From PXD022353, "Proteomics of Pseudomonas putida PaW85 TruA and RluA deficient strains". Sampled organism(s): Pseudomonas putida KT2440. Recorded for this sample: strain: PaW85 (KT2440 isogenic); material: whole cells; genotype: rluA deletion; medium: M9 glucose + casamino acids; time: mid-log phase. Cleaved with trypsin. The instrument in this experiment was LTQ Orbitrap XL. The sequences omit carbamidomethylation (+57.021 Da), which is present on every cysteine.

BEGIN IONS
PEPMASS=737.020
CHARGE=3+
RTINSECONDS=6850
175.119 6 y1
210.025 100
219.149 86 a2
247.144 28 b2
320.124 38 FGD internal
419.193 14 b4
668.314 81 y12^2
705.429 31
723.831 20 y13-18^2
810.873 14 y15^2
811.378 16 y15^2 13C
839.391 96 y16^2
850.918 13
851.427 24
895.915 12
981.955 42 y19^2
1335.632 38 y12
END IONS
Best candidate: VFGDIGGVEPNAQGKYESGER
Match probability: 90%
Modifications: none; Chemical formula: C95H145N27O34; Monoisotopic mass: 2208.0447 Da; Explained intensity: 73%; Backbone bonds with an ion: 6 of 20; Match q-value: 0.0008; Protein: Transcriptional regulator, Cro/CI family (PP_4100, Q88FJ5); Location: 21-41